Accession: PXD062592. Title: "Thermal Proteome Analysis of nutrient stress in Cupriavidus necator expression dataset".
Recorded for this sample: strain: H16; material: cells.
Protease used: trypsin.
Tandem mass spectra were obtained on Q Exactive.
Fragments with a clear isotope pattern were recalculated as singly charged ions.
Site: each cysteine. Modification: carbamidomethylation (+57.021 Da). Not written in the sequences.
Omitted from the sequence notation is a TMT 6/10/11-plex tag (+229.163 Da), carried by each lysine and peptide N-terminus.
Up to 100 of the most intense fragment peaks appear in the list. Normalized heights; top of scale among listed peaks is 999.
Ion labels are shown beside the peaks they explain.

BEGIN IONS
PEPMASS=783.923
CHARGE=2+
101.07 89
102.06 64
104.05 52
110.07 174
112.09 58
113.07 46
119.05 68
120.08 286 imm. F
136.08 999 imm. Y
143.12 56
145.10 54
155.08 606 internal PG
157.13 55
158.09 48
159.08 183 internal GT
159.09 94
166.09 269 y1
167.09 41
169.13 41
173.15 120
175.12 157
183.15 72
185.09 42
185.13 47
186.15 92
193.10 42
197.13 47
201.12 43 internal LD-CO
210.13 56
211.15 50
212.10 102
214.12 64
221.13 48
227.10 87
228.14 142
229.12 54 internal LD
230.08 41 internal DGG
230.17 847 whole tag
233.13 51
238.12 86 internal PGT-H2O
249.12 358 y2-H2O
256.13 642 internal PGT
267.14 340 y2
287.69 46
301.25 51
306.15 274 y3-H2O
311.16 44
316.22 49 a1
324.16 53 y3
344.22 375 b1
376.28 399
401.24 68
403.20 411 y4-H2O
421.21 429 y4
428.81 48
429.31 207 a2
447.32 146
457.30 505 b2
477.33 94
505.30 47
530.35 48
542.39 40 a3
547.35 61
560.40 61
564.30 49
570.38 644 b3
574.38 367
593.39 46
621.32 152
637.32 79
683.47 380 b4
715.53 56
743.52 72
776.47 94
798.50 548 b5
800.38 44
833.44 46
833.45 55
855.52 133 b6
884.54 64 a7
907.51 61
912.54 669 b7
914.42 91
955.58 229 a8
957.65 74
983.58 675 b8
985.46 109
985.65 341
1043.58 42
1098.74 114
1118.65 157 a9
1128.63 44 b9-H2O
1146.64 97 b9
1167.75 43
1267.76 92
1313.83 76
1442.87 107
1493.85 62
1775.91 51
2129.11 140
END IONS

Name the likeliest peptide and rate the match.
NILLDGGAYPGTF - near certain, 99%

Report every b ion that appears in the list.
b1, b2, b3, b4, b5, b6, b7, b8 and b9.